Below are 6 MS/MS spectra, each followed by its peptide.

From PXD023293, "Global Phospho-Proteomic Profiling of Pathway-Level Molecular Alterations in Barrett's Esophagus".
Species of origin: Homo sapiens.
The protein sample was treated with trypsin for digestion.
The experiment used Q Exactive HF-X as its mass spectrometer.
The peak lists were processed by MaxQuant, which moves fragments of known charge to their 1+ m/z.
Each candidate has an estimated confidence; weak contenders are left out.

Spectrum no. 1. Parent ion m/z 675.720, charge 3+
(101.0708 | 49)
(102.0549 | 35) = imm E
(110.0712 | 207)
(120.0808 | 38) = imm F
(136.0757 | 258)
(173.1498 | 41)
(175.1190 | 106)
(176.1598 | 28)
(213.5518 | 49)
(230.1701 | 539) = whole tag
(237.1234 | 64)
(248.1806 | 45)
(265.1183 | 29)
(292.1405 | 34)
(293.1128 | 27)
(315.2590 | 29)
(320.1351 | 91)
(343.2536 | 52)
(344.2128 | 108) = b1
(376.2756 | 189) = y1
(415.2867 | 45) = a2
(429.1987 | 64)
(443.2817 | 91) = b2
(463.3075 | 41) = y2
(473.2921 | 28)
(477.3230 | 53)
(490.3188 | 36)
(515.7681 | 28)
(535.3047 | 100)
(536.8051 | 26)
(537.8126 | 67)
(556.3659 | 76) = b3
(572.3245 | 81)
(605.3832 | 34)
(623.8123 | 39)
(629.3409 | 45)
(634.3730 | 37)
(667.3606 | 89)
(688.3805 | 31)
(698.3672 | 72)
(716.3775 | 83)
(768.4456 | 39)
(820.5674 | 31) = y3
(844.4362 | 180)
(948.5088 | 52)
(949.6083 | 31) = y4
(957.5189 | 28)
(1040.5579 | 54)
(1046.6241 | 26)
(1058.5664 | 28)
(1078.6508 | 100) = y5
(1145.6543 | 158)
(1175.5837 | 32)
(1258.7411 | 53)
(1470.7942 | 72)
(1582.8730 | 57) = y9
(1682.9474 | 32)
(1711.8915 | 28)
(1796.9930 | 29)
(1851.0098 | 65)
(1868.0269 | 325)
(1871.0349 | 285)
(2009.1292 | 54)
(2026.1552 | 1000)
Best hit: [TMT6plex]-NVIFEDEEK[TMT6plex]SK[TMT6plex]
Reliability: 90%
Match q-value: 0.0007
Protein: ADP-ribosylation factor-binding protein GGA1 (GGA1, Q9UJY5)

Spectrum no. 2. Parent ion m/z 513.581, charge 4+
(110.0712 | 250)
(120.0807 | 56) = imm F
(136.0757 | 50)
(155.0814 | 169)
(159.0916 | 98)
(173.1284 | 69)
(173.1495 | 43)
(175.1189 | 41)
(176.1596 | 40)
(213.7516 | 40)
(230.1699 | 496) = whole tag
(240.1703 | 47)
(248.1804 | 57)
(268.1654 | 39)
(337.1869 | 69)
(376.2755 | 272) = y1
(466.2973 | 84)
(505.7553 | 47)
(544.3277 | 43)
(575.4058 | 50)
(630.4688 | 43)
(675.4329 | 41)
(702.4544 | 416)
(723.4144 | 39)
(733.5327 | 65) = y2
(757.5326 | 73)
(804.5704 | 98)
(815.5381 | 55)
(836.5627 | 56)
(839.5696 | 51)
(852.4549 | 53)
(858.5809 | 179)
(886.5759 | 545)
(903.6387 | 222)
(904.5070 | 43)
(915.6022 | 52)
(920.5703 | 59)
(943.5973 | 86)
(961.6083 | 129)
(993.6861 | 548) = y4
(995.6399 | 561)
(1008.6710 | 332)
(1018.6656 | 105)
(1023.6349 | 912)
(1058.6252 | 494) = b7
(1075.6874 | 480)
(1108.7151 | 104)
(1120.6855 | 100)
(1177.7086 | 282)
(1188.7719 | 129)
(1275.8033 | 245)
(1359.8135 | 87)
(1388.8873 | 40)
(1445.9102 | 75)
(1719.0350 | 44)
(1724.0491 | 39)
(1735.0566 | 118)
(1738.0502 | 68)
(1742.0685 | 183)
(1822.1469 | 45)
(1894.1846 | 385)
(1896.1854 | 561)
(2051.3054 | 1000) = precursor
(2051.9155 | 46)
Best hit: [TMT6plex]-IDPFVRTFLK[TMT6plex]K[TMT6plex]
Reliability: 85%
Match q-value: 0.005
Protein: Dolichyl-diphosphooligosaccharide--protein glycosyltransferase 48 kDa subunit (DDOST, P39656)

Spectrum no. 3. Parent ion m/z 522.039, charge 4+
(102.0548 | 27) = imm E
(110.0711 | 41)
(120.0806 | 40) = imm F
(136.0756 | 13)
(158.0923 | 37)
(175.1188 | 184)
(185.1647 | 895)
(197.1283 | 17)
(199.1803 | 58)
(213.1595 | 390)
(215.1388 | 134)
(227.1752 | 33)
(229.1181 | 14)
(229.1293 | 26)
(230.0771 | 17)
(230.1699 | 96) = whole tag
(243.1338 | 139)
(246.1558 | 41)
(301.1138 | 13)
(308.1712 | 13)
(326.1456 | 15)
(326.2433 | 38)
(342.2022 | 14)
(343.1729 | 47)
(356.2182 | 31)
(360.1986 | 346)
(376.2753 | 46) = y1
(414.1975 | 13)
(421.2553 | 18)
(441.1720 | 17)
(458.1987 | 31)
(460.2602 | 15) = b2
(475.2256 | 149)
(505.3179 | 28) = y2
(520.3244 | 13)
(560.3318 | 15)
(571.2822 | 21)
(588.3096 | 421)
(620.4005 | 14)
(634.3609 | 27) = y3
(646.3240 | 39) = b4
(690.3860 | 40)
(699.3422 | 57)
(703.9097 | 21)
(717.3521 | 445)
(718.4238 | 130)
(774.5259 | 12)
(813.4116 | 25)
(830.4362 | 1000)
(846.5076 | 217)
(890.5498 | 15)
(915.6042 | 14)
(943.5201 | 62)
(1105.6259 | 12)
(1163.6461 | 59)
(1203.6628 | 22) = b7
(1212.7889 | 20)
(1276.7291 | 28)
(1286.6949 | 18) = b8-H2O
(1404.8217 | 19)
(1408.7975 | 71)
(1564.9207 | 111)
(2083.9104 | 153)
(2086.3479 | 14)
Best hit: [TMT6plex]-TEADAEK[TMT6plex]TFEEK[TMT6plex]
Reliability: 90%
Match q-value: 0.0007
Protein: Nucleolin (NCL, P19338)

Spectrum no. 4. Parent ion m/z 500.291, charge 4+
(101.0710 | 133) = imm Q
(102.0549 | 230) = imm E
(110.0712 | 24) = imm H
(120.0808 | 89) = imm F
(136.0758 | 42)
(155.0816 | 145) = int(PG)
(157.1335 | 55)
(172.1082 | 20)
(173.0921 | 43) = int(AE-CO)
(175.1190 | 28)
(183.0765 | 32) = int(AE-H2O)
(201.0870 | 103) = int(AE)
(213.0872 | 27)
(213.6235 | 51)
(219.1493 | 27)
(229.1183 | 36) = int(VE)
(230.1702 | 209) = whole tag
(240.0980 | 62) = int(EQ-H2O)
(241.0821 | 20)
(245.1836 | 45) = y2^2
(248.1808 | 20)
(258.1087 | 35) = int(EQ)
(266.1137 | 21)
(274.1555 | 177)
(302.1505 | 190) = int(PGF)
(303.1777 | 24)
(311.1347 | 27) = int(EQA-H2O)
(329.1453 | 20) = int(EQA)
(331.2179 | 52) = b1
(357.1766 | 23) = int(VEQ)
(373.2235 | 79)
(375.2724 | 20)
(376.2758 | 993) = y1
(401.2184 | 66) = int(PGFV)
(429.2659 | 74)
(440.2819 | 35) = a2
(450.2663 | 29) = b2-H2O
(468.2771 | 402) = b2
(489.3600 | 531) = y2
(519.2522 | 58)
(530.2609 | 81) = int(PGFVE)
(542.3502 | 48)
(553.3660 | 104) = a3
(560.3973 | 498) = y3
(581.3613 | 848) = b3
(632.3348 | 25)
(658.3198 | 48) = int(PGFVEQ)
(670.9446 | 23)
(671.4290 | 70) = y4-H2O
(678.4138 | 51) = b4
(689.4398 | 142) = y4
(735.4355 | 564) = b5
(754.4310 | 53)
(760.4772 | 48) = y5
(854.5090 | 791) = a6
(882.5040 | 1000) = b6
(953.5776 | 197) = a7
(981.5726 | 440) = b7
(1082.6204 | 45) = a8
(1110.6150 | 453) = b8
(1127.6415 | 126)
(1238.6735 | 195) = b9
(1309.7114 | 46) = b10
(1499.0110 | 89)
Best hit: [TMT6plex]-THLPGFVEQAEALK[TMT6plex]
Reliability: 99%
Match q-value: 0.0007
Protein: Peroxiredoxin-5, mitochondrial (PRDX5, P30044)

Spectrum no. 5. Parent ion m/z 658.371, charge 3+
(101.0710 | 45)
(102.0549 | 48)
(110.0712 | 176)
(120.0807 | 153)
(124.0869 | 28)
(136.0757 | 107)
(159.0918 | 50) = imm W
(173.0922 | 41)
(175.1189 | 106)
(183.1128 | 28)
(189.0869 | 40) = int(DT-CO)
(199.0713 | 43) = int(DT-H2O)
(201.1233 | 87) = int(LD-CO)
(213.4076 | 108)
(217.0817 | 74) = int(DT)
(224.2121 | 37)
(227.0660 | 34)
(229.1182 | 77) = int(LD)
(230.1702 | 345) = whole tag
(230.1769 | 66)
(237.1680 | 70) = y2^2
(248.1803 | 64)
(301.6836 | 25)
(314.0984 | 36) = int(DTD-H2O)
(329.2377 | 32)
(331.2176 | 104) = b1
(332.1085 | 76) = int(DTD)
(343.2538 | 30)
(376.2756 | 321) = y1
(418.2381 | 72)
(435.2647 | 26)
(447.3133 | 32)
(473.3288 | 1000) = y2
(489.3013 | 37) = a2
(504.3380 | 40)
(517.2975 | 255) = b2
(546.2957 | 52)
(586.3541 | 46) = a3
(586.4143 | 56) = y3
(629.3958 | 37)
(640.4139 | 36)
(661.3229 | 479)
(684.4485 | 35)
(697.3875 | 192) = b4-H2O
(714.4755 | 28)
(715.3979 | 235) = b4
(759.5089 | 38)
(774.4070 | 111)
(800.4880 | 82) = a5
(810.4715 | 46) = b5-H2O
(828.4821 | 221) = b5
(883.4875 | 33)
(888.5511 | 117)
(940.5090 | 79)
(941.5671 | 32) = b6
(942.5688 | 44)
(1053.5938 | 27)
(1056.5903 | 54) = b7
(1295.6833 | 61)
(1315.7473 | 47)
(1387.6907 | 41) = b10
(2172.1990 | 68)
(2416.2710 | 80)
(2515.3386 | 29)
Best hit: [TMT6plex]-TWPTILDTDDIPK[TMT6plex]
Reliability: 99%
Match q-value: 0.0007
Protein: Disco-interacting protein 2 homolog A (DIP2A, Q14689)

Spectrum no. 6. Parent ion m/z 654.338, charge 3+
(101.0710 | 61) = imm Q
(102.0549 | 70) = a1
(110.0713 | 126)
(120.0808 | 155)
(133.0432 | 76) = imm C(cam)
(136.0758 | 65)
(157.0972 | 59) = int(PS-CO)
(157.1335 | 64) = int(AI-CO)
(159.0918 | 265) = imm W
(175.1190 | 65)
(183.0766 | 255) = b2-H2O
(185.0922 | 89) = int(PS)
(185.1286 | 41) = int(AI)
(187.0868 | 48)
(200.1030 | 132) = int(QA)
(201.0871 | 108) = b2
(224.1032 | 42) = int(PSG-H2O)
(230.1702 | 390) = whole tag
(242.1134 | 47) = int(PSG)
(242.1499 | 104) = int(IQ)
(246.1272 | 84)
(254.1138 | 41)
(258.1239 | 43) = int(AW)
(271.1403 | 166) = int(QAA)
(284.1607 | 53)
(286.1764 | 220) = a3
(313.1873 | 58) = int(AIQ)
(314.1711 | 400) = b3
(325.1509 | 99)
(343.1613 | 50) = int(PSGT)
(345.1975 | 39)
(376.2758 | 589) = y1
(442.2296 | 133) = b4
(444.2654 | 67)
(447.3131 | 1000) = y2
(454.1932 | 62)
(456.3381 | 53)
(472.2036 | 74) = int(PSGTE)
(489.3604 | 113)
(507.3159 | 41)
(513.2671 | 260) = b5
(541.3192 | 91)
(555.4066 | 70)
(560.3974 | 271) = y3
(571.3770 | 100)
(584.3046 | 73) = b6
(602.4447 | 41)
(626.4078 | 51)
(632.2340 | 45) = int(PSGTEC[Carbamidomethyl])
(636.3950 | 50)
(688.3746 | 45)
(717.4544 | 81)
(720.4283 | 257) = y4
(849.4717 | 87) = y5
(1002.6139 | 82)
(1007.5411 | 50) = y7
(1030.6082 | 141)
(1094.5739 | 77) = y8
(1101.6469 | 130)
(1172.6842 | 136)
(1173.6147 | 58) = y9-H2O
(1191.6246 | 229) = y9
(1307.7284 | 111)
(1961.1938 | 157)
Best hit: [Acetyl]-SAIQAAWPSGTEC[Carbamidomethyl]IAK[TMT6plex]
Reliability: 99%
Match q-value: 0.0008
Protein: Tyrosine-protein kinase CSK (CSK, P41240)